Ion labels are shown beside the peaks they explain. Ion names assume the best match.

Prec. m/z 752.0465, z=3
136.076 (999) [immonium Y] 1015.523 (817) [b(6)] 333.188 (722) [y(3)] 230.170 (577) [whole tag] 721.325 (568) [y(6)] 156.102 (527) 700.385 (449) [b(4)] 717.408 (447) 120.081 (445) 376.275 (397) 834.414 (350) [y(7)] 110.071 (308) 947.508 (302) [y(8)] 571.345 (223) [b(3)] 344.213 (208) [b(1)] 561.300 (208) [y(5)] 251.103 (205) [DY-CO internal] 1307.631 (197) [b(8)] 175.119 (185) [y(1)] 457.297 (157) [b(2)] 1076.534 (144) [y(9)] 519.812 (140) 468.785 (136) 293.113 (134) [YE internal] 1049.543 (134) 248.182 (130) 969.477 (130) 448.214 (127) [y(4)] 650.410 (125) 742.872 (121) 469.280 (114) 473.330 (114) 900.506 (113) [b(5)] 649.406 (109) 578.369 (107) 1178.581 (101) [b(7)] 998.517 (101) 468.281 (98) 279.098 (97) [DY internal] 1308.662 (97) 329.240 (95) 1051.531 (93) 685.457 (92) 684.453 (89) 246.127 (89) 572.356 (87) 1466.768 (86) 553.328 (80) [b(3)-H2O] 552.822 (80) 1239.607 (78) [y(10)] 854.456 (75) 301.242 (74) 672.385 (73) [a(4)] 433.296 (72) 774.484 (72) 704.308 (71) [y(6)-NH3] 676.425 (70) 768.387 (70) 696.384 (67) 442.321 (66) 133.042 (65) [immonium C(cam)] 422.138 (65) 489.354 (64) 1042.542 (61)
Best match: [TMT6plex]-NLNEK[Lactyl]DYELLC[Carbamidomethyl]LDGTR, fair, 75%; or another sequence or form, speculative, 25%

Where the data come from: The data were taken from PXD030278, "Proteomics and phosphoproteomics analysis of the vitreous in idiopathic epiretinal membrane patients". Derived from Homo sapiens. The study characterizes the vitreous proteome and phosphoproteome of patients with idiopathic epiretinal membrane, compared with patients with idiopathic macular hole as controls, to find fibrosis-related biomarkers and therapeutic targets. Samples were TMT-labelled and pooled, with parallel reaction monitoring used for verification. Protease: trypsin. The measurements used Orbitrap Exploris 480 as the mass spectrometer and HCD for fragmentation.